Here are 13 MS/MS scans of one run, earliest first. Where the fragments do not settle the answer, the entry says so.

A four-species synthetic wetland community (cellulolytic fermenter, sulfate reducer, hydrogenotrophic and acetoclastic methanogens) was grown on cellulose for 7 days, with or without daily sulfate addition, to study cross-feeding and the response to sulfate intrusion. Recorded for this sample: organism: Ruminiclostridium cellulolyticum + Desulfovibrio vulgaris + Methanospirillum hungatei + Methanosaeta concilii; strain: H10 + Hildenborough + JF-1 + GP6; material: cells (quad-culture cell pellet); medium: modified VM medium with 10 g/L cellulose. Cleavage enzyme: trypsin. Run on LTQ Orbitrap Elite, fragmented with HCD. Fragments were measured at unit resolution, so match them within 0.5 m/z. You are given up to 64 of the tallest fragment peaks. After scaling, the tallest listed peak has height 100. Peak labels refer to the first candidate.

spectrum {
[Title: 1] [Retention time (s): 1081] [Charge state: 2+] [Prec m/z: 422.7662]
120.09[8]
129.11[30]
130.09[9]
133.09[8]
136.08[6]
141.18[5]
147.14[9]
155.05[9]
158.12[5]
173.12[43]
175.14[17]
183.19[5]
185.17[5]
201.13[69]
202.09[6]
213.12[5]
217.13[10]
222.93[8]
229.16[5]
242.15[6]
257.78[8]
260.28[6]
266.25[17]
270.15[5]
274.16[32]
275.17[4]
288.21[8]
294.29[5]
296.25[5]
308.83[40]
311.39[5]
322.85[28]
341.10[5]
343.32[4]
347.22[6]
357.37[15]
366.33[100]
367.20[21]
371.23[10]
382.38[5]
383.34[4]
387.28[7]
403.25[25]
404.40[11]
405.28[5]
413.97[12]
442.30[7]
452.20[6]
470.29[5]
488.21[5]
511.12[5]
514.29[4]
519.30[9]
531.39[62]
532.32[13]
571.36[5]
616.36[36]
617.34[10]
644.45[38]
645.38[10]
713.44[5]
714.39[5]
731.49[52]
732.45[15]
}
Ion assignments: y1-NH3 = 158.12, a2 = 173.12, y1 = 175.14, b2-H2O = 183.19, b2 = 201.13, y4^2 = 266.25, y2 = 274.16, b3-H2O = 296.25, y5^2 = 322.85, y6-H2O^2 = 357.37, y6^2 = 366.33, y3 = 403.25, p-H2O^2 = 413.97, b4 = 442.30, y4-NH3 = 514.29, y4 = 531.39, y4 iso1 = 532.32, b5 = 571.36, y5 = 644.45, y5 iso1 = 645.38, y6-H2O = 713.44, y6 = 731.49, y6 iso1 = 732.45
Candidate: ISIKEVR, probability 50%; alternatively ISLKEVR, probability 50%
The sequence fits with Ile and with Leu.

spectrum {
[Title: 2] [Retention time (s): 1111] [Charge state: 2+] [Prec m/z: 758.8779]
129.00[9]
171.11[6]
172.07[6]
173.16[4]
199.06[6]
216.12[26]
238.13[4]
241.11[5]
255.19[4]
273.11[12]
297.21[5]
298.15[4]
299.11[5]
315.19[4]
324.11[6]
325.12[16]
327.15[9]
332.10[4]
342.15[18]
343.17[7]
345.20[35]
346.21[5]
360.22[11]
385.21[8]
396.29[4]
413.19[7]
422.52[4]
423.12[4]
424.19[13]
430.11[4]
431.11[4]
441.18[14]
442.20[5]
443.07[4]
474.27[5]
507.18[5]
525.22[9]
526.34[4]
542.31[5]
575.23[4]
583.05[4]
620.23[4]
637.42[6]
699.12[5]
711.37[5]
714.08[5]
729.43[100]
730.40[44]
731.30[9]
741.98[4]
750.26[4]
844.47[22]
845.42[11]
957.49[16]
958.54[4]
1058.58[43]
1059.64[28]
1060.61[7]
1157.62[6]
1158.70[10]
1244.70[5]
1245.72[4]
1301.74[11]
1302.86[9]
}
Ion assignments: b2-NH3 = 199.06, b2 = 216.12, b3-H2O = 255.19, b3 = 273.11, y3-H2O = 327.15, a4 = 332.10, b4-H2O = 342.15, y3 = 345.20, b4 = 360.22, b5-H2O = 441.18, y4 = 474.27, b6-H2O = 542.31, y5 = 575.23, y7-H2O = 711.37, y7 = 729.43, y7 iso1 = 730.40, y8 = 844.47, y8 iso1 = 845.42, y9 = 957.49, y9 iso1 = 958.54, y10 = 1058.58, y10 iso1 = 1059.64, y11 = 1157.62, y12 = 1244.70, y12 iso1 = 1245.72, y13 = 1301.74, y13 iso1 = 1302.86
Candidate: TNGSVTIDPGTQ[Deamidated]PTK, probability 99%
Backbone bonds with an ion: 10 of 14
Protein's organism: Ruminiclostridium cellulolyticum

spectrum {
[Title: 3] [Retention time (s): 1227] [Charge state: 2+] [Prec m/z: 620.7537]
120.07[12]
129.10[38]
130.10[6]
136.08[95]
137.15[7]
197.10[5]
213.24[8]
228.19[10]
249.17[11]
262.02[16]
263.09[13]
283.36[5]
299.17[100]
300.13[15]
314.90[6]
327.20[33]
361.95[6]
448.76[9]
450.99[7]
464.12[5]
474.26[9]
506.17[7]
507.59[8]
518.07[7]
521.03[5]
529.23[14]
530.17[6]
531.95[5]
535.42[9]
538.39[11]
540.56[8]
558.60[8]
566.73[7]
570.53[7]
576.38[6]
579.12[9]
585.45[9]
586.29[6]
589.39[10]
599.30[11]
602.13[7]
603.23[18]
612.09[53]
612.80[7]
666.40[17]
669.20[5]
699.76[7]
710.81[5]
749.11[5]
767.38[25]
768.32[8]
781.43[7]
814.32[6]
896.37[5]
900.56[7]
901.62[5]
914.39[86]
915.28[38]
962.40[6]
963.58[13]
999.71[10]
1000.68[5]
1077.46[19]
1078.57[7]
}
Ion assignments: Imm-F = 120.07, a2 = 299.17, b2 = 327.20, y8-H2O^2 = 448.76, y4 = 464.12, b3 = 474.26, y5 = 579.12, p-H2O^2 = 612.09, y6 = 666.40, y7 = 767.38, y7 iso1 = 768.32, y8-H2O = 896.37, y8 = 914.39, y8 iso1 = 915.28, b8-NH3 = 962.40, y9 = 1077.46, y9 iso1 = 1078.57
Candidate: YYFTSDSDKD, probability 99%
Backbone bonds with an ion: 6 of 9
Protein's organism: Ruminiclostridium cellulolyticum
Specificity: one end was not made by the enzyme

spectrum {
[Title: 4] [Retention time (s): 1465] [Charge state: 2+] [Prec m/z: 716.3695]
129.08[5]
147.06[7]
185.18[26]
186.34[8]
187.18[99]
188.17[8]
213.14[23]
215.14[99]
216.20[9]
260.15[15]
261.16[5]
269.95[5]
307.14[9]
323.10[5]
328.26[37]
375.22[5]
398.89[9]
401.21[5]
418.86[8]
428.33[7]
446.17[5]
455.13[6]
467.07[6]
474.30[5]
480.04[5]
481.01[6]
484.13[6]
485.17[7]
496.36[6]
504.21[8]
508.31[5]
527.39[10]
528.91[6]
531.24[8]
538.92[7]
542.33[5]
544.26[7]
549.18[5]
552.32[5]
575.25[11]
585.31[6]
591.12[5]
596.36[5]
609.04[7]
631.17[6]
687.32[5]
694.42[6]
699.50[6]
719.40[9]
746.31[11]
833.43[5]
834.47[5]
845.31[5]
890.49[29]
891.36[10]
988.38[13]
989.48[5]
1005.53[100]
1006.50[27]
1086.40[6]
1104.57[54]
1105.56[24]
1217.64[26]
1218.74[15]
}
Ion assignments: y1-H2O = 129.08, y1 = 147.06, a2 = 187.18, b2 = 215.14, y2 = 260.15, b3 = 328.26, y3 = 375.22, y4 = 504.21, b5 = 542.33, y5 = 575.25, y7 = 719.40, y8 = 833.43, y9 = 890.49, y9 iso1 = 891.36, y10-NH3 = 988.38, y10-NH3 iso1 = 989.48, y10 = 1005.53, y10 iso1 = 1006.50, y11 = 1104.57, y11 iso1 = 1105.56, y12 = 1217.64, y12 iso1 = 1218.74
Candidate: TIIVDGNGSAEDIK, probability 99%
Backbone bonds with an ion: 11 of 13
Protein's organism: Ruminiclostridium cellulolyticum
Specificity: one end was not made by the enzyme

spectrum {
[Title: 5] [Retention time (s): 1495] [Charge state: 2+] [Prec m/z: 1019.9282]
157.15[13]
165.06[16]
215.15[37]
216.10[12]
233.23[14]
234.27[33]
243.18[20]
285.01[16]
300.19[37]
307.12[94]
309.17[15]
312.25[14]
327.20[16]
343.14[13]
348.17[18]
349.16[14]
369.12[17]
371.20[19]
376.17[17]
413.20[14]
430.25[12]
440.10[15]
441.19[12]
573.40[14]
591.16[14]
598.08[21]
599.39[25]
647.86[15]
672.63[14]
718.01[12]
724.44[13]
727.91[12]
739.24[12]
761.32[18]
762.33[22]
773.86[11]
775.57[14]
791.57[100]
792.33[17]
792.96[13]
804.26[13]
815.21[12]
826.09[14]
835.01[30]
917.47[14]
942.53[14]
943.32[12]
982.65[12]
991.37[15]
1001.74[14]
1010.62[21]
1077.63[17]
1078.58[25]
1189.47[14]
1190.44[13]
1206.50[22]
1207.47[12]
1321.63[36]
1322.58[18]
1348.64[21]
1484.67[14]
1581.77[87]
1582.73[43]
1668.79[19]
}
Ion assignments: a2 = 215.15, y2 = 234.27, b2 = 243.18, b3 = 300.19, b4 = 371.20, a5 = 430.25, y5 = 599.39, y6 = 762.33, y13^2 = 791.57, y14-H2O^2 = 826.09, y14^2 = 835.01, y8 = 991.37, y9 = 1078.58, y10 = 1206.50, y10 iso1 = 1207.47, y11 = 1321.63, y11 iso1 = 1322.58, y12 = 1484.67, y13 = 1581.77, y13 iso1 = 1582.73, y14 = 1668.79
Candidate: IEGASPYDQSNDYSYN[Deamidated]SK, probability 65%; alternatively IEGASPYDQSN[Deamidated]DYSYNSK, probability 25%
Same sequence; the site is what is uncertain.
Protein's organism: Ruminiclostridium cellulolyticum

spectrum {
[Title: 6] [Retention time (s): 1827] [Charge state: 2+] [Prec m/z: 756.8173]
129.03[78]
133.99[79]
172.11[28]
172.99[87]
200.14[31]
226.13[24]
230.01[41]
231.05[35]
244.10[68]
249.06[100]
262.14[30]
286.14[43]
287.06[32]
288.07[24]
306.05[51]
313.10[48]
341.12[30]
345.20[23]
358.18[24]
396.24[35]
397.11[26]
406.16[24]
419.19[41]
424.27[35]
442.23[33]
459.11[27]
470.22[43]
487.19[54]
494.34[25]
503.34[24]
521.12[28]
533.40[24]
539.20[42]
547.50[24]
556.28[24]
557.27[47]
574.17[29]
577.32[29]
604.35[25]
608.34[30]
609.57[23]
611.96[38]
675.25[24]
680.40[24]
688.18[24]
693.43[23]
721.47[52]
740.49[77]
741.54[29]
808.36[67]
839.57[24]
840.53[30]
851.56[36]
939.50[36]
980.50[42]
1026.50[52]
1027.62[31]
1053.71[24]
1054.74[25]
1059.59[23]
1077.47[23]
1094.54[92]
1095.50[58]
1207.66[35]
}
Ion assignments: b2 = 129.03, y1 = 133.99, b3-H2O = 226.13, b3 = 244.10, y2 = 249.06, y3 = 306.05, b4-NH3 = 341.12, b4 = 358.18, y4 = 419.19, a5 = 459.11, y8^2 or b5-NH3 = 470.22, b5 = 487.19, y5 = 533.40, b6-H2O = 556.28, b6 = 574.17, b11^2 = 604.35, y6 = 680.40, b7-NH3 = 688.18, y13^2 = 721.47, y7 = 808.36, y8 = 939.50, b9 = 980.50, y9 = 1026.50, y9 iso1 = 1027.62, b10-NH3 = 1077.47, b10 = 1094.54, b10 iso1 = 1095.50, b11 = 1207.66
Candidate: AGDNESMKFNIGDD, probability 99%
Backbone bonds with an ion: 13 of 13
Protein's organism: Ruminiclostridium cellulolyticum
Specificity: one end was not made by the enzyme

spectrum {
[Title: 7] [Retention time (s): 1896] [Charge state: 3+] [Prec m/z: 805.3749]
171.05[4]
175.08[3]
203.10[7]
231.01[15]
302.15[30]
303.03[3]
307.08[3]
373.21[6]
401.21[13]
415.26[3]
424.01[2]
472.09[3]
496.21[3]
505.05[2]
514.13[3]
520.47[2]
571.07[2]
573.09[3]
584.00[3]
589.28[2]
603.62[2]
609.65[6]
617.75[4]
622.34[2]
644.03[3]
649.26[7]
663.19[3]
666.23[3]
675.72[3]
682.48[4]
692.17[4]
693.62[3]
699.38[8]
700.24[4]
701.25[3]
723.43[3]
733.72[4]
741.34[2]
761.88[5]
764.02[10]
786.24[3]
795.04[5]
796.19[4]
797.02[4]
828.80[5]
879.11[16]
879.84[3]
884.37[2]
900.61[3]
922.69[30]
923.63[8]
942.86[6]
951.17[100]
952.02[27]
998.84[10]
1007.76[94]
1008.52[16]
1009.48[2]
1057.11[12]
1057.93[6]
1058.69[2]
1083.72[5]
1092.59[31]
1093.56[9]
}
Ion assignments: y1 = 175.08, a2 = 203.10, b2 = 231.01, b3 = 302.15, b4 = 401.21, b8-H2O = 741.34, y12^2 = 764.02, y14^2 = 879.11, y6 = 884.37, y15^2 = 922.69, y16^2 = 951.17, b18^2 or y17-H2O^2 = 998.84, y17^2 = 1007.76, y18^2 = 1057.11, y19^2 = 1092.59
Candidate: TEAVLGSTEQ[Deamidated]TPGEEYRFNER, probability 85%; alternatively TEAVLGSTEQTPGEEYRFN[Deamidated]ER, probability 5%
Same sequence; the site is what is uncertain.
Backbone bonds with an ion: 9 of 20
Protein's organism: Ruminiclostridium cellulolyticum

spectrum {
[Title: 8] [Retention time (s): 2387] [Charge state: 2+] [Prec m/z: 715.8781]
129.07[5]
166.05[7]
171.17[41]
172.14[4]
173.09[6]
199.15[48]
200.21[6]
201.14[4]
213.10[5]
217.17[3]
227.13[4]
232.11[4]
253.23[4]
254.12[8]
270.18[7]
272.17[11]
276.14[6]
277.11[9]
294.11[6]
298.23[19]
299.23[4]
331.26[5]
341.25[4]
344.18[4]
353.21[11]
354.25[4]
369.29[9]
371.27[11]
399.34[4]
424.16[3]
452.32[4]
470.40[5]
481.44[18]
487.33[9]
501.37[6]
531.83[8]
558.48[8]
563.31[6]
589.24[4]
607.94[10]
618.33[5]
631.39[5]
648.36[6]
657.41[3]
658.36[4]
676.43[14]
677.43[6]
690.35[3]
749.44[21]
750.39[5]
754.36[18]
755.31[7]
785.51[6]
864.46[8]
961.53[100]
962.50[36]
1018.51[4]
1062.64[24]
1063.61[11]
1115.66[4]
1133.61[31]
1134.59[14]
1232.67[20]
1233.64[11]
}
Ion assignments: a2 = 171.17, b2 = 199.15, y2 = 232.11, a3 = 270.18, b3 = 298.23, y3 = 331.26, a4 = 341.25, b4 = 369.29, b5-H2O = 452.32, b5 = 470.40, y9^2 = 481.44, y5 = 487.33, y10^2 = 531.83, y12-H2O^2 = 607.94, y6 = 618.33, y7 = 749.44, y7 iso1 = 750.39, a8 = 785.51, y8 = 864.46, y9 = 961.53, y9 iso1 = 962.50, y10 = 1062.64, y10 iso1 = 1063.61, y11-H2O = 1115.66, y11 = 1133.61, y11 iso1 = 1134.59, y12 = 1232.67, y12 iso1 = 1233.64
Candidate: VVVATPDMMGVVGR, probability 99%
Backbone bonds with an ion: 10 of 13
Protein's organism: Ruminiclostridium cellulolyticum
Specificity: one end was not made by the enzyme

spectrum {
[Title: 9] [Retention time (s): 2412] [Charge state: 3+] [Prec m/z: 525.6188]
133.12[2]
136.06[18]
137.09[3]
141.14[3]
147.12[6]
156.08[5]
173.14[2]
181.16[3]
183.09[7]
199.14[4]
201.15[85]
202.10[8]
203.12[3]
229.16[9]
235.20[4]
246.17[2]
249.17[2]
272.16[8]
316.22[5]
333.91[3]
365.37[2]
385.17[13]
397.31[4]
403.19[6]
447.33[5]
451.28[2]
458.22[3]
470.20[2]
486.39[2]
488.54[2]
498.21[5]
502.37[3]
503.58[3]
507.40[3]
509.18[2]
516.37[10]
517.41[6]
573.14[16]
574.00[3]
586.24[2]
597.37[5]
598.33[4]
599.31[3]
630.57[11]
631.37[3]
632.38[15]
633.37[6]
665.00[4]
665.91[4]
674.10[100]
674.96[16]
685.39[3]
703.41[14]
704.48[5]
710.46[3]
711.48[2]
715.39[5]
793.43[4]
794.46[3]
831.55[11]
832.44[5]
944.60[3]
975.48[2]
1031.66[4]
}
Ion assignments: none
Candidate: unknown

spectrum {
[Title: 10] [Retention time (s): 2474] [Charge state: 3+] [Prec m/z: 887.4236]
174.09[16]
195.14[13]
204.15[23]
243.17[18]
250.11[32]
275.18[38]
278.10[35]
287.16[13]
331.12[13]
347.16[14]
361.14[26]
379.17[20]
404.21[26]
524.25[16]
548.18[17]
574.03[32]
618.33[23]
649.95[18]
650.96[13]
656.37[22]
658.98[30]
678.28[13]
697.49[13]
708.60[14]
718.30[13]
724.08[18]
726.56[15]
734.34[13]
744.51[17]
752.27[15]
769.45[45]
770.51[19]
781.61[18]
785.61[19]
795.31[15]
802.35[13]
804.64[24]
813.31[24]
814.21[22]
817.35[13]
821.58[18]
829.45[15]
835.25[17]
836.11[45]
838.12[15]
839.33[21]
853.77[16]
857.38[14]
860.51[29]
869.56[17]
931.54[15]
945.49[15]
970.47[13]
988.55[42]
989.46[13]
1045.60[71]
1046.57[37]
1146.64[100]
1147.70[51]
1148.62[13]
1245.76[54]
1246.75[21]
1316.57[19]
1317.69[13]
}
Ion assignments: y2 = 204.15, a2 = 250.11, y3 = 275.18, b2 = 278.10, b3-H2O = 361.14, b3 = 379.17, y4 = 404.21, b4-H2O = 524.25, y12^2 = 574.03, y6 = 618.33, b5 = 656.37, b6 = 769.45, b6 iso1 = 770.51, y8 = 860.51, y9 = 931.54, b8 = 970.47, y10 = 988.55, y10 iso1 = 989.46, y11 = 1045.60, y11 iso1 = 1046.57, y12 = 1146.64, y12 iso1 = 1147.70, y13 = 1245.76, y13 iso1 = 1246.75, b10 = 1316.57, b10 iso1 = 1317.69
Candidate: NYTYNLSNQW[Dioxidation]VVTGGANQTIEAGK, probability 85%
Backbone bonds with an ion: 16 of 23
Protein's organism: Ruminiclostridium cellulolyticum

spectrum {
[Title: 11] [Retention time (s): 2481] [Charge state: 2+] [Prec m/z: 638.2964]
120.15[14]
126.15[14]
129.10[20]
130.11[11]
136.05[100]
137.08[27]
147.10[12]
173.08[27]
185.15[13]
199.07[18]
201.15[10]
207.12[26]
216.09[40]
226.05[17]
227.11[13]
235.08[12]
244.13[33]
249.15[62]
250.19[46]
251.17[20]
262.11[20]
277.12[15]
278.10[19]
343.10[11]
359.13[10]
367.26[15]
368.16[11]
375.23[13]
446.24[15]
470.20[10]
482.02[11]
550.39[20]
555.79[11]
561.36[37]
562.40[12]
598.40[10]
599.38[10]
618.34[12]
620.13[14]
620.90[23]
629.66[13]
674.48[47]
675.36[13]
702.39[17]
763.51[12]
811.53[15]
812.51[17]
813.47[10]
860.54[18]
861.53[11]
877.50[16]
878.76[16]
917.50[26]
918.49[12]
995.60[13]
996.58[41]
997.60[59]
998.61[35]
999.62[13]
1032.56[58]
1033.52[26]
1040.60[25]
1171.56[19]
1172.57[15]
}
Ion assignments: y1-H2O = 129.10, y1 = 147.10, a2 = 216.09, b2-H2O = 226.05, b2 = 244.13, y2 = 262.11, b3 = 359.13, y3 = 375.23, y4 = 446.24, y5 = 561.36, y5 iso1 = 562.40, y6 = 674.48, y6 iso1 = 675.36, y7 = 860.54, y7 iso1 = 861.53, y8 = 917.50, y8 iso1 = 918.49, y9 = 1032.56, y9 iso1 = 1033.52
Candidate: NEN[Deamidated]GWLDAIDK, probability 99%
Backbone bonds with an ion: 9 of 10
Protein's organism: Ruminiclostridium cellulolyticum

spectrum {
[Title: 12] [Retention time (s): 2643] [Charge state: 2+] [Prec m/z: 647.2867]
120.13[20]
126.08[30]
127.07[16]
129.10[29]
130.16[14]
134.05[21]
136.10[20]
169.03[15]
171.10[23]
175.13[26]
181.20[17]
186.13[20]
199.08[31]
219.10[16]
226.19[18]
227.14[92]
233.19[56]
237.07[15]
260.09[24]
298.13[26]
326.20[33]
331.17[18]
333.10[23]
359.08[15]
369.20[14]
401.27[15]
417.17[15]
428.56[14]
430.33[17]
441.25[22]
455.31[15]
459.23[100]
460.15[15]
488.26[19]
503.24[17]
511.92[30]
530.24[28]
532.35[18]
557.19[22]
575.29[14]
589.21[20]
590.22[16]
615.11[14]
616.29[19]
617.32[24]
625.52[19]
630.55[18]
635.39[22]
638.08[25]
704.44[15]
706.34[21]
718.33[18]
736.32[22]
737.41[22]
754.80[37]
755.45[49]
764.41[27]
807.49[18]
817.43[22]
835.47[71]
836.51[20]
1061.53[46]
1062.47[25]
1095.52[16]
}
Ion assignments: Imm-F = 120.13, y1 = 134.05, a2 = 175.13, y2 = 233.19, b3 = 260.09, a4 = 331.17, y4-H2O = 441.25, y4 = 459.23, y4 iso1 = 460.15, b5 = 488.26, y5 = 530.24, b6 = 617.32, b7 = 764.41, b8-H2O = 817.43, b8 = 835.47, b8 iso1 = 836.51, b10 = 1061.53, b10 iso1 = 1062.47
Candidate: AMGVEEFAPEVD, probability 99%
Backbone bonds with an ion: 7 of 11
Protein's organism: Ruminiclostridium cellulolyticum
Specificity: one end was not made by the enzyme

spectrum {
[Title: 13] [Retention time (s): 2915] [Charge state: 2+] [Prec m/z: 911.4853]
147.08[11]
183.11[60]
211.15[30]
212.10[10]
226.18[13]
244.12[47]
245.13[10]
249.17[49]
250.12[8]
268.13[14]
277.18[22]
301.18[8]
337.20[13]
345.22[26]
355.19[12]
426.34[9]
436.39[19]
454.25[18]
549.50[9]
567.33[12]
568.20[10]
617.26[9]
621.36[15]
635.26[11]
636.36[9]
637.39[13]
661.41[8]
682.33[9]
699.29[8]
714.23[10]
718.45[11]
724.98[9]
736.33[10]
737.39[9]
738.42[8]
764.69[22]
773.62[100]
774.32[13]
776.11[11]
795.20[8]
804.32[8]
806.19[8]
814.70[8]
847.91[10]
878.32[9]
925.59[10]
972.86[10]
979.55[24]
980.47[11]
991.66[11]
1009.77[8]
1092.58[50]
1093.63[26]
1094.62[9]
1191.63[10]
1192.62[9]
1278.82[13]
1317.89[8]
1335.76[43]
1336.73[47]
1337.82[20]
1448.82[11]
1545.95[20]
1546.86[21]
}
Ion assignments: y1 = 147.08, y2-H2O = 226.18, y2 = 244.12, a2 = 249.17, b2 = 277.18, y3 = 345.22, y5 = 621.36, y6-H2O = 718.45, y13^2 = 724.98, y6 = 736.33, y14^2 = 773.62, y8 = 979.55, y8 iso1 = 980.47, y9 = 1092.58, y9 iso1 = 1093.63, y10 = 1191.63, y10 iso1 = 1192.62, y11 = 1278.82, y12-H2O = 1317.89, y12 = 1335.76, y13 = 1448.82, y14 = 1545.95, y14 iso1 = 1546.86
Candidate: YIPIGSVINEN[Deamidated]YITPK, probability 90%; alternatively YIPIGSVIN[Deamidated]ENYITPK, probability 10%
Same sequence; the site is what is uncertain.
Backbone bonds with an ion: 12 of 15
Protein's organism: Ruminiclostridium cellulolyticum